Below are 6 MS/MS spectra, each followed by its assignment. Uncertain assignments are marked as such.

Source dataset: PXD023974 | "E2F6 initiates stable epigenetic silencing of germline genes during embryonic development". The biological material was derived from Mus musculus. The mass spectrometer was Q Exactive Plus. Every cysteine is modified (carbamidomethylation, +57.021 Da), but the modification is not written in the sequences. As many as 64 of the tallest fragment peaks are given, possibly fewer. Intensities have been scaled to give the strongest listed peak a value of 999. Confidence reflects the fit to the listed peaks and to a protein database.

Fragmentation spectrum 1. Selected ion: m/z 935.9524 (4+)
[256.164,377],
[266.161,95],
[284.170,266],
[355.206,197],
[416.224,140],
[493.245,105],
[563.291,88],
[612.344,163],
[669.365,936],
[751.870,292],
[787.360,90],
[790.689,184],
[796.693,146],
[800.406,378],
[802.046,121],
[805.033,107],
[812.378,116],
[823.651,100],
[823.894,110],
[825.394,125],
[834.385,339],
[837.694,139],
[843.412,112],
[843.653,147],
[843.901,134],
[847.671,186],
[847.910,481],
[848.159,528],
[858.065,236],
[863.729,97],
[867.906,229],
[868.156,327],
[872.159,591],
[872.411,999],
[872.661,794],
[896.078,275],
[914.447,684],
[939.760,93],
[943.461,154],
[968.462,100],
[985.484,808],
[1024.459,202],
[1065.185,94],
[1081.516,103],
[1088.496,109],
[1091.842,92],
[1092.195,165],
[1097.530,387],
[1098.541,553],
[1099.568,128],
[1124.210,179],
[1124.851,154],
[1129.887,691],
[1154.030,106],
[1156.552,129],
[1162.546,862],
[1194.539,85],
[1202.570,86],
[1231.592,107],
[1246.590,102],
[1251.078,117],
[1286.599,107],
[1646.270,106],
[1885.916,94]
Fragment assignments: -
ID: no peptide assigned
Precursor neutral mass: 3739.780 Da

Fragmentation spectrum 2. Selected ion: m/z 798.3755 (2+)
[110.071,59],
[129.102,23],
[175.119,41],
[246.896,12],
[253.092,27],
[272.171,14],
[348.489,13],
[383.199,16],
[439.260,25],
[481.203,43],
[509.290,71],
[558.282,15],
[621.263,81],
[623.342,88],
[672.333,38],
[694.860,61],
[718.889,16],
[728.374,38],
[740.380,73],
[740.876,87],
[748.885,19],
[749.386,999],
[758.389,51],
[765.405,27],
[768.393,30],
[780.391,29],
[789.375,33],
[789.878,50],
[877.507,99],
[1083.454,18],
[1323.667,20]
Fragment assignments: -
ID: no reliable match
Precursor neutral mass: 1594.736 Da

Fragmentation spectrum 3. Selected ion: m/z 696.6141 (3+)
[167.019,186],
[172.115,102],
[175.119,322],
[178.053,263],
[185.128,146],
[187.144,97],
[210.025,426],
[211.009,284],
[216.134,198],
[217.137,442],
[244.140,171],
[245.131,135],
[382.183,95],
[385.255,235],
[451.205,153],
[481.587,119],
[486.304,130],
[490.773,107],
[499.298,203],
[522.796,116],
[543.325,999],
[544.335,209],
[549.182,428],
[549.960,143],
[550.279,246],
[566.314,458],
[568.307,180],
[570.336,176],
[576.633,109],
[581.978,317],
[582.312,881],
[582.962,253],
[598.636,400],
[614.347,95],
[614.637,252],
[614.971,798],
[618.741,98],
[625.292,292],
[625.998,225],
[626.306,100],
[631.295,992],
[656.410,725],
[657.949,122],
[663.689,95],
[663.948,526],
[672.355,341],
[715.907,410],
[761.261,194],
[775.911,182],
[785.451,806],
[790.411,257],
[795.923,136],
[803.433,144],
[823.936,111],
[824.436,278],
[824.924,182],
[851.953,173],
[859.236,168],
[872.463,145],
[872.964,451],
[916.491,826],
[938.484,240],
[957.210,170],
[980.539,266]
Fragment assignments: 543.33 = y5; 916.49 = y8; 785.45 = y7; 656.41 = y6; 663.95 = precursor-H3PO4+++; 566.31 = y10++; 672.36 = y12++; 175.12 = y1; 385.26 = y3; 544.34 = y5 iso1; 244.14 = b2; 957.21 = b7; 859.24 = b7-H3PO4; 486.30 = y4; 522.80 = y9++
ID: SRS(ph)S(ph)S(ph)PDSKMELGTPLR 60%; or S(ph)RSS(ph)S(ph)PDSKMELGTPLR 20%; or S(ph)RS(ph)SS(ph)PDSKMELGTPLR 15%
Localization is not certain.
Source protein: Serine/arginine repetitive matrix protein 2 (Srrm2, Q8BTI8) | Precursor neutral mass: 2086.820 Da

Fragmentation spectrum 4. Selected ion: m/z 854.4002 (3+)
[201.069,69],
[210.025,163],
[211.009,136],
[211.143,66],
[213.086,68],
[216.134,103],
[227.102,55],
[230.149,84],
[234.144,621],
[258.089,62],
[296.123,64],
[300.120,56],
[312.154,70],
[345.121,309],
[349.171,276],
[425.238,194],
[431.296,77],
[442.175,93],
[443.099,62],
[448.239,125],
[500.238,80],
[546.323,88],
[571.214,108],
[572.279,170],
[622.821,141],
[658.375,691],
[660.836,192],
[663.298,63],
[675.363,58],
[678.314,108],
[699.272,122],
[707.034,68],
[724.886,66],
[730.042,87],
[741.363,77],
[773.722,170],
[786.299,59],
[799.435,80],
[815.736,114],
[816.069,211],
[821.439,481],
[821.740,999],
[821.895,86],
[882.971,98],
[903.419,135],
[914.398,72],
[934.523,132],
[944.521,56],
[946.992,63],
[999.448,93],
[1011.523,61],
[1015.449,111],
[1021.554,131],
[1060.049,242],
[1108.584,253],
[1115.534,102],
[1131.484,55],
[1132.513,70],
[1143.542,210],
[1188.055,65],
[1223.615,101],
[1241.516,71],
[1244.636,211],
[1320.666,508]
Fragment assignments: 821.74 = precursor-H3PO4+++; 658.38 = y6; 234.14 = y2; 1320.67 = y12; 821.44 = y7; 345.12 = b4-H3PO4; 349.17 = y3; 1108.58 = y10; 1060.05 = y19++; 1143.54 = b11-H3PO4; 425.24 = internal-PLVD; 660.84 = y12++; 572.28 = b11-H3PO4++; 903.42 = b17-H3PO4++; 934.52 = y8; 1021.55 = y9; 448.24 = y4; 699.27 = b7-H3PO4; 1015.45 = b10-H3PO4; 571.21 = b6-H3PO4; 678.31 = b13-H3PO4++; 216.13 = y2-H2O; 1115.53 = b21-H3PO4++; 1223.62 = y11; 882.97 = y16++; 442.18 = b5-H3PO4; 821.90 = b16-H3PO4++; 230.15 = internal-KT; 500.24 = internal-PDSSI; 914.40 = b9-H3PO4; 1241.52 = b11; 213.09 = internal-PD; 211.14 = internal-PL; 724.89 = y13++; 946.99 = y17++; 663.30 = internal-PDSSIY; 258.09 = b3-H3PO4; 443.10 = b4; 1011.52 = y18++; 300.12 = internal-PDS; 227.10 = internal-PE
ID: S(ph)GMSPEQSKTKPDSSIYPLVDSK 60%; or SGMS(ph)PEQSKTKPDSSIYPLVDSK 40%
Localization is not certain.
Source protein: Serine/arginine repetitive matrix protein 2 (Srrm2, Q8BTI8) | Precursor neutral mass: 2560.179 Da

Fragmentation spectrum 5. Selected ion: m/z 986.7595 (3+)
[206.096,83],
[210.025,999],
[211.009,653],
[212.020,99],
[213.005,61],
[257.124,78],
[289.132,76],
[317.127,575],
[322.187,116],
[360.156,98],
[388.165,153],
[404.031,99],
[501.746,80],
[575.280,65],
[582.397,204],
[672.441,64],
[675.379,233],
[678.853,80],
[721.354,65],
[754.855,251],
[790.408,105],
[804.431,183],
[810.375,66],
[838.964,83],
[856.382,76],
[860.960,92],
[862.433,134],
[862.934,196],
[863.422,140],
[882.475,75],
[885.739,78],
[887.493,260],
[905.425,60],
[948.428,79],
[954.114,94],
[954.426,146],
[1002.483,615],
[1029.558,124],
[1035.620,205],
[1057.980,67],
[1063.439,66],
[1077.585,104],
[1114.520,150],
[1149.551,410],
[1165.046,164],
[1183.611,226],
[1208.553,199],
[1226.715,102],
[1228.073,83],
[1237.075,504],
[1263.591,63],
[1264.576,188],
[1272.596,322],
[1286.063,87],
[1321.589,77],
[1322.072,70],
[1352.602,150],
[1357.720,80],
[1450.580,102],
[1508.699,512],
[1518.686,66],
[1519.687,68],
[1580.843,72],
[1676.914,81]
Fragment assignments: 1002.48 = y9; 317.13 = b3; 1508.70 = y13; 1237.08 = y23-H3PO4++; 1149.55 = y10; 1272.60 = y24-H3PO4++; 754.86 = y13++; 675.38 = y6; 1208.55 = y22-H3PO4++; 1264.58 = y11; 1165.05 = y21-H3PO4++; 388.17 = b4; 1114.52 = y20-H3PO4++; 1352.60 = b14-H3PO4; 790.41 = y7; 1450.58 = b14; 360.16 = internal-PFD; 1286.06 = y23++; 501.75 = y9++; 257.12 = internal-GQA; 1321.59 = y24++; 289.13 = a3; 856.38 = b17-H3PO4++; 1322.07 = y24++ iso1; 1057.98 = y19-H3PO4++; 810.38 = y14-NH3++; 575.28 = y10++; 905.43 = y8
ID: MGQAGSTISNS(ph)HAQPFDFPDDSQNAKK 55%; or MGQAGSTIS(ph)NSHAQPFDFPDDSQNAKK 45%
Localization is not certain.
Source protein: Gap junction alpha-1 protein (Gja1, P23242) | Precursor neutral mass: 2957.257 Da

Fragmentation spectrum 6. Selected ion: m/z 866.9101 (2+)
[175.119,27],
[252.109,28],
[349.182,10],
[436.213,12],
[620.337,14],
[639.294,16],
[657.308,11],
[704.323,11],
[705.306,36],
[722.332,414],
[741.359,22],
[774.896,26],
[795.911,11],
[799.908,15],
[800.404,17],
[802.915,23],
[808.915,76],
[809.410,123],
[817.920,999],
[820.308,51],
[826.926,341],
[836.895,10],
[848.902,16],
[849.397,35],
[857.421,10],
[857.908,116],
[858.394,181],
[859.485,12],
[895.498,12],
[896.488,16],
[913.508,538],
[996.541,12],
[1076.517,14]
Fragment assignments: -
ID: no confident match
Precursor neutral mass: 1731.806 Da